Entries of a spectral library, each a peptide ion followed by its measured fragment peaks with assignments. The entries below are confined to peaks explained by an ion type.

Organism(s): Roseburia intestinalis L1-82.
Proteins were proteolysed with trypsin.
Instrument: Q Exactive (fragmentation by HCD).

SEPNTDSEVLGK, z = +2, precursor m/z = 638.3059
102.055[5] = imm E
129.102[42] = y1-H2O
130.086[6] = y1-NH3
147.113[16] = y1
184.108[19] = internal PN-CO
186.123[7] = y2-H2O
189.087[57] = a2
204.134[40] = y2
212.103[38] = internal PN
217.082[29] = b2
227.102[4] = internal EP
313.150[9] = internal PNT
317.218[23] = y3
411.150[4] = b4-NH3
416.285[8] = y4
428.177[13] = b4
472.738[3] = y9-H2O++
521.264[24] = y10-H2O++
521.758[30] = y10-NH3++
530.269[100] = y10++
626.242[5] = b6-H2O
632.360[12] = y6
644.251[7] = b6
747.388[11] = y7
848.435[29] = y8
945.452[5] = y9-NH3
962.478[31] = y9
1059.531[29] = y10
Confidence: near certain

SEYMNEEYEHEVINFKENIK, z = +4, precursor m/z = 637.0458
189.087[100] = a2
199.071[6] = b2-H2O
200.139[4] = internal IN-CO
216.098[11] = internal NE-CO
217.082[76] = b2
226.082[10] = internal NE-H2O
228.134[5] = internal IN
244.092[19] = internal NE
246.090[10] = internal MN
260.197[5] = y2
265.118[7] = internal EY-CO
267.116[61] = internal YM-CO
293.112[4] = internal EY
295.111[13] = internal YM
357.213[7] = y3-NH3
373.135[11] = internal NEE
374.239[10] = y3
380.145[14] = b3
409.154[5] = internal YMN
485.272[8] = y4-H2O
503.283[16] = y4
559.213[5] = internal EYEH
631.377[13] = y5
678.996[6] = y16+++
685.875[16] = y11++
750.395[7] = y12++
778.444[11] = y6
831.928[11] = y13++
887.442[4] = y14-H2O++
892.488[20] = y7
896.449[12] = y14++
951.969[4] = y15-H2O++
960.971[11] = y15++
1005.573[14] = y8
1009.481[8] = y16-NH3++
1017.992[23] = y16++
1083.511[7] = y17++
1104.641[10] = y9
1233.683[9] = y10
1370.741[6] = y11
Confidence: near certain